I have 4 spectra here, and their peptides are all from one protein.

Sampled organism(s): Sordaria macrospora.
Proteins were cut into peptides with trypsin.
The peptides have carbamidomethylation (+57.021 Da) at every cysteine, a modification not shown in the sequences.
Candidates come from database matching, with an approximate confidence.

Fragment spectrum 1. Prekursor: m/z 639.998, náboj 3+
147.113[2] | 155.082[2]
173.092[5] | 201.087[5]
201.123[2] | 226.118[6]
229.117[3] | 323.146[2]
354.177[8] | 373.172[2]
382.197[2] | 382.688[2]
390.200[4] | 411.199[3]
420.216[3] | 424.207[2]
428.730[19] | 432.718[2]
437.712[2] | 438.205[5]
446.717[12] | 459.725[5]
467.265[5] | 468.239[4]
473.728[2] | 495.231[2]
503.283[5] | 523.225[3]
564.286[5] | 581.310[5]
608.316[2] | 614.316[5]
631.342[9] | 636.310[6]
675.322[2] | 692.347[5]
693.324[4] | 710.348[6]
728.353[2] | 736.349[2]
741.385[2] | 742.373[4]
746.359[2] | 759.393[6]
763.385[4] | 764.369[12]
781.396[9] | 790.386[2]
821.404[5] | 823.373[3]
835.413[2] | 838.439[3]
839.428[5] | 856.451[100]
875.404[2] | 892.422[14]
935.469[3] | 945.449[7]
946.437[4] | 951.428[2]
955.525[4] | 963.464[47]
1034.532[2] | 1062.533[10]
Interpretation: AEGQHLQQAVPQQLNEK (prob. 0.99)
Peak assignments: 856.451 = y7 | 963.464 = b9 | 428.730 = y7++ | 892.422 = b8 | 446.717 = b8++ | 764.369 = b7 | 1062.533 = b10 | 631.342 = y5 | 354.177 = PQQ internal | 945.449 = b9-H2O | 759.393 = y6 | 226.118 = PQ internal | 636.310 = b6 | 710.348 = PQQLNE internal | 839.428 = y7-NH3 | 503.283 = y4 | 438.205 = b8-NH3++ | 614.316 = y5-NH3 | 201.087 = b2 | 467.265 = PQQL internal | 173.092 = a2 | 742.373 = y6-NH3 | 955.525 = y8 | 946.437 = b9-NH3 | 390.200 = y3 | 838.439 = y7-H2O | 420.216 = y7-NH3++ | 935.469 = a9 | 523.225 = b5 | 382.688 = b7++ | 746.359 = b7-H2O | 437.712 = b8-H2O++ | 608.316 = a6 | 875.404 = b8-NH3 | 473.728 = b9-NH3++ | 741.385 = y6-H2O | 373.172 = y3-NH3 | 1034.532 = a10 | 495.231 = a5 | 147.113 = y1 | 323.146 = GQH internal

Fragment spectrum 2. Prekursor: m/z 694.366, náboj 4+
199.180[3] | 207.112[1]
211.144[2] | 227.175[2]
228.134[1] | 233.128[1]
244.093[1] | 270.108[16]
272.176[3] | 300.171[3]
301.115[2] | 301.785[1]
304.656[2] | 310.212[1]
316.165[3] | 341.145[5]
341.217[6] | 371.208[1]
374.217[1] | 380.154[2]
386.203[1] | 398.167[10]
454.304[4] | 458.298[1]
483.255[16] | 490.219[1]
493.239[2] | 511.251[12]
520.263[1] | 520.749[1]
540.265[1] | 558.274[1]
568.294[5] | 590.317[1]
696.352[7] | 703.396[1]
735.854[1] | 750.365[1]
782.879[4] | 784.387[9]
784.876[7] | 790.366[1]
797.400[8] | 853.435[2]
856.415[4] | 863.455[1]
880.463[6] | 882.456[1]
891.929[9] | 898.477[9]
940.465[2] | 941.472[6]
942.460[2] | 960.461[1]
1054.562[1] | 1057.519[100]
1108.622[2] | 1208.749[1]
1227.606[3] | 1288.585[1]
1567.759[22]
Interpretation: LLNLLDDTPIVPGDAGIPYTQGHQAR (prob. 0.99)
Peak assignments: 1057.519 = y9 | 1567.759 = y15 | 270.108 = PGD internal | 511.251 = PGDAGI internal | 398.167 = PGDAG internal | 898.477 = b8 | 784.387 = y15++ | 797.400 = y7 | 696.352 = y6 | 880.463 = b8-H2O | 341.217 = b3 | 568.294 = y5 | 341.145 = PGDA internal | 454.304 = b4 | 1227.606 = y11 | 199.180 = a2 | 211.144 = PI internal | 227.175 = b2 | 1108.622 = b10 | 301.115 = GDAG internal | 942.460 = y8-H2O | 520.749 = y9-NH3++ | 244.093 = GDA internal | 520.263 = y9-H2O++ | 310.212 = PIV internal | 735.854 = y14++ | 960.461 = y8 | 228.134 = LN internal | 374.217 = y3

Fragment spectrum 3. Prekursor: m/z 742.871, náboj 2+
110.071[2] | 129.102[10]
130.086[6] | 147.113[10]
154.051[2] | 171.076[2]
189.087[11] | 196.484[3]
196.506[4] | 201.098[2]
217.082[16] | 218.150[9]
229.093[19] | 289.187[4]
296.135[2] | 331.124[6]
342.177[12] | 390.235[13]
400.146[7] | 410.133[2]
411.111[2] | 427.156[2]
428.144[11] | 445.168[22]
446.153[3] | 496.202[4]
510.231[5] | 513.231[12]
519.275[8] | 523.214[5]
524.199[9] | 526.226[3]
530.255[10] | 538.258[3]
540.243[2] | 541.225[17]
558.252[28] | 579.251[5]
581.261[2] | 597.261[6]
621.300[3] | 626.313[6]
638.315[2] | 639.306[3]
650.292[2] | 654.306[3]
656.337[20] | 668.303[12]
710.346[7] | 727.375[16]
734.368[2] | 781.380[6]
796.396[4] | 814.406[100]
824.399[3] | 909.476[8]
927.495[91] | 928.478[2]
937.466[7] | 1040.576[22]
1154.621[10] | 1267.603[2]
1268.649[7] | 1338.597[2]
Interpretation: SENNLISAHETAAK (prob. 0.99)
Peak assignments: 814.406 = y8 | 927.495 = y9 | 558.252 = b5 | 1040.576 = y10 | 445.168 = b4 | 656.337 = y6 | 229.093 = NN internal | 541.225 = b5-NH3 | 727.375 = y7 | 217.082 = b2 | 390.235 = y4 | 342.177 = NNL internal | 189.087 = a2 | 428.144 = b4-NH3 | 530.255 = a5 | 147.113 = y1 | 129.102 = y1-H2O | 1154.621 = y11 | 218.150 = y2 | 519.275 = y5 | 909.476 = y9-H2O | 1268.649 = y12 | 710.346 = y7-NH3 | 331.124 = b3 | 130.086 = y1-NH3 | 289.187 = y3 | 796.396 = y8-H2O | 639.306 = y6-NH3 | 654.306 = b6-NH3 | 110.071 = immonium H | 540.243 = b5-H2O | 201.098 = NN-CO internal | 427.156 = b4-H2O | 296.135 = SAH internal | 1267.603 = b12

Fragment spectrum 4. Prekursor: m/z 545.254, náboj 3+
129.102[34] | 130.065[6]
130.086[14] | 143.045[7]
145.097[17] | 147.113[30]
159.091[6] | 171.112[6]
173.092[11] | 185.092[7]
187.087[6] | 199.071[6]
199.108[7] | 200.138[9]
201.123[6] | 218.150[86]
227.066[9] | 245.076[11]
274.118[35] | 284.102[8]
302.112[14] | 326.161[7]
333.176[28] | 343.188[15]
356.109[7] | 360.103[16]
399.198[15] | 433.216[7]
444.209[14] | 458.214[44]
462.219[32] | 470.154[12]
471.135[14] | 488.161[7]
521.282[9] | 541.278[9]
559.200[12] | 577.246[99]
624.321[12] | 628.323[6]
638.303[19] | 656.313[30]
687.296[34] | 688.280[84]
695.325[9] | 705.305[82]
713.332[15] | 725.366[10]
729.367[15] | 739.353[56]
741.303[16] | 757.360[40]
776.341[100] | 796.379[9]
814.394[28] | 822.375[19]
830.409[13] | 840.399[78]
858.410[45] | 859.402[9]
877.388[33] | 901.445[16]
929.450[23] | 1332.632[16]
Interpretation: DWRPTTTAQDEDAK (prob. 0.99)
Peak assignments: 776.341 = y7 | 577.246 = y5 | 218.150 = y2 | 688.280 = y6-NH3 | 705.305 = y6 | 840.399 = b7-H2O | 739.353 = b6-H2O | 858.410 = b7 | 458.214 = b3 | 757.360 = b6 | 274.118 = a2 | 129.102 = y1-H2O | 687.296 = y6-H2O | 877.388 = y8 | 462.219 = y4 | 147.113 = y1 | 656.313 = b5 | 333.176 = y3 | 929.450 = b8 | 638.303 = b5-H2O | 145.097 = TA-CO internal | 901.445 = a8 | 360.103 = DED internal | 1332.632 = y12 | 729.367 = a6 | 343.188 = WR internal | 444.209 = y4-H2O | 130.086 = y1-NH3 | 302.112 = b2 | 830.409 = a7 | 245.076 = DE internal | 173.092 = TA internal | 200.138 = y2-H2O | 227.066 = DE-H2O internal | 284.102 = b2-H2O | 199.108 = PT internal | 488.161 = QDED internal | 201.123 = y2-NH3 | 171.112 = PT-CO internal | 159.091 = immonium W | 628.323 = a5

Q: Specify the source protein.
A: Sphingolipid long chain base-responsive protein LSP1 (SMACR_05820, A0A8S8ZLU1).

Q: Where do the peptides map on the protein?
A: SENNLISAHETAAK (56-69), LLNLLDDTPIVPGDAGIPYTQGHQAR (216-241), DWRPTTTAQDEDAK (253-266), AEGQHLQQAVPQQLNEK (317-333).

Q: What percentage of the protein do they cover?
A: Coverage = 71/367 residues = 19%.